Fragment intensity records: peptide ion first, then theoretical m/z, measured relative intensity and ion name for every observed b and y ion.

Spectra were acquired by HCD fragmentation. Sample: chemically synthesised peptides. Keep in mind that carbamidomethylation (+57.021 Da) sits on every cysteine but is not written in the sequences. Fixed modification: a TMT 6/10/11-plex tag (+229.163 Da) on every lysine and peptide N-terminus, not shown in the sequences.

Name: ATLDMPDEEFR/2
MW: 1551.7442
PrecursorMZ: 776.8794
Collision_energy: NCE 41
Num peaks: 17
175.12 44 y1
301.21 31 b1
322.19 56 y2
402.26 26 b2
451.23 15 y3
515.34 10 b3
580.27 45 y4
630.37 100 b4
695.30 4 y5
761.41 21 b5
792.35 12 y6
923.39 39 y7
973.49 10 b7
1038.42 3 y8
1102.53 3 b8
1151.50 2 y9
1252.55 2 y10

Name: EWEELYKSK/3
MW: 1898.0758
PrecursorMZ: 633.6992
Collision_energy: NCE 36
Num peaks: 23
359.21 100 b1
376.28 35 y1
410.79 22 y3^2
463.31 68 y2
492.32 36 y4^2
545.29 26 b2
548.86 54 y5^2
613.38 47 y6^2
674.33 46 b3
677.90 40 y7^2
718.89 33 b7^2
762.41 15 b8^2
770.94 99 y8^2
803.38 67 b4
820.57 20 y3
916.46 38 b5
983.63 20 y4
1079.52 22 b6
1096.71 5 y5
1225.76 6 y6
1354.80 3 y7
1436.78 1 b7
1540.88 1 y8

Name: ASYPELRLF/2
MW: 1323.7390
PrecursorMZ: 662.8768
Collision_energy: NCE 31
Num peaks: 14
166.09 3 y1
279.17 7 y2
301.21 16 b1
388.24 14 b2
435.27 2 y3
523.80 66 b7^2
548.36 86 y4
551.30 41 b3
580.34 17 b8^2
774.45 25 y6
777.40 100 b5
890.48 13 b6
937.51 9 y7
1024.55 27 y8

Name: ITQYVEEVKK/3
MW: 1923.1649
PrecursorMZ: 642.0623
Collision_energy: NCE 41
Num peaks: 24
343.25 100 b1
367.27 10 y2^2
376.28 99 y1
416.80 25 y3^2
444.30 49 b2
481.33 23 y4^2
545.85 17 y5^2
572.36 89 b3
595.38 16 y6^2
676.91 25 y7^2
733.53 30 y2
735.42 77 b4
740.94 14 y8^2
774.96 7 b9^2
791.47 46 y9^2
832.60 18 y3
834.49 32 b5
961.64 18 y4
963.53 30 b6
1090.69 35 y5
1092.58 38 b7
1189.76 21 y6
1191.65 15 b8
1352.82 14 y7

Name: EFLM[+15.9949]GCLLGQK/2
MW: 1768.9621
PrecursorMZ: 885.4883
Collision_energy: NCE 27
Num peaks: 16
359.21 66 b1
376.28 100 y1
504.33 24 y2
506.28 46 b2
561.36 88 y3
619.37 45 b3
674.44 31 y4
766.40 24 b4
787.52 16 y5
947.55 6 y6
1004.58 25 y7
1096.54 7 b7
1151.61 7 y8
1209.62 12 b8
1264.70 6 y9
1411.76 6 y10

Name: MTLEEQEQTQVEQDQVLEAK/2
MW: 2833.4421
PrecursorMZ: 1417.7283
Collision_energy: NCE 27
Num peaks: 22
361.21 21 b1
376.28 77 y1
447.31 78 y2
462.26 18 b2
575.34 32 b3
576.36 62 y3
689.44 81 y4
704.39 39 b4
788.51 34 y5
833.43 32 b5
916.57 100 y6
961.49 48 b6
1031.59 29 y7
1090.53 42 b7
1159.65 35 y8
1218.59 37 b8
1288.69 60 y9
1319.64 28 b9
1387.76 30 y10
1447.69 31 b10
1546.76 26 b11
1616.87 22 y12

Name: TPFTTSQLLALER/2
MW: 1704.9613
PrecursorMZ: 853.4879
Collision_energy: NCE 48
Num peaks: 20
175.12 100 y1
304.16 14 y2
331.22 73 b1
417.25 8 y3
428.27 1 b2
488.28 13 y4
575.34 17 b3
601.37 7 y5
676.39 13 b4
714.45 6 y6
777.43 7 b5
842.51 3 y7
864.47 5 b6
929.54 6 y8
992.53 9 b7
1030.59 4 y9
1105.61 2 b8
1131.64 4 y10
1278.71 2 y11
1375.76 6 y12

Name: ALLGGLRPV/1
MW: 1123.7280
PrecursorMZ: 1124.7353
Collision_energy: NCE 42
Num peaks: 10
215.14 20 y2
301.21 100 b1
371.24 6 y3
414.29 89 b2
527.38 44 b3
584.40 33 b4
598.37 5 y6
641.42 48 b5
754.50 16 b6
910.60 6 b7